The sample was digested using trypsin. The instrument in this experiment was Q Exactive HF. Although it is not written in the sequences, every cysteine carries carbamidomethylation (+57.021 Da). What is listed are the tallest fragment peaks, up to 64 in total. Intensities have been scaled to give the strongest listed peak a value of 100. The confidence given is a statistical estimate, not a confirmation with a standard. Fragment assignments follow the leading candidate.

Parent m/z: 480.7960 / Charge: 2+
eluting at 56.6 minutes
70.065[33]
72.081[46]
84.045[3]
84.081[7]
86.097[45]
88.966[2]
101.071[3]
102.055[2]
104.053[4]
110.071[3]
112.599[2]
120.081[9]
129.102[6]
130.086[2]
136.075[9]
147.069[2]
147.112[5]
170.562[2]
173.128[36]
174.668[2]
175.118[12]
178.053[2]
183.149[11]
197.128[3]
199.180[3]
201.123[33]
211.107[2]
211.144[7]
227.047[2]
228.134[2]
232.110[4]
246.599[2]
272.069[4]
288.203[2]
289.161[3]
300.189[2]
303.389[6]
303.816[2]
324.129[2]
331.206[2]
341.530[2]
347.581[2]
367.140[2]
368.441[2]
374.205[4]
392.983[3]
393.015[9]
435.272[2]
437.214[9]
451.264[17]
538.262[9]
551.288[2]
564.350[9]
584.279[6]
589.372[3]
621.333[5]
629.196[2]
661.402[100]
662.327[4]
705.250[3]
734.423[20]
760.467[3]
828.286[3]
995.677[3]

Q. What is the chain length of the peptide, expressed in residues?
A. Its length is 8 residues.

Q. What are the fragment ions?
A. 661.402 y5, 72.081 imm. V, 86.097 imm. L/I, 173.128 a2, 201.123 b2, 70.065 imm. P, 451.264 y3, 175.118 y1, 183.149 PI-CO internal, 564.350 y4, 136.075 imm. Y, 211.144 PI internal, 374.205 PIY internal, 760.467 y6, 197.128 VP internal, 288.203 y2, 300.189 b3, 331.206 y5^2+

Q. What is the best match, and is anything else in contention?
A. SLVPIYLR
ID confidence: secure, 99%
Competing matches: none
Likely interfering peptide: AHDIFPVPFEGGR (3+), giving 289.161 y3, 324.129 b3, 437.214 b4, 584.279 b5, 662.327 y6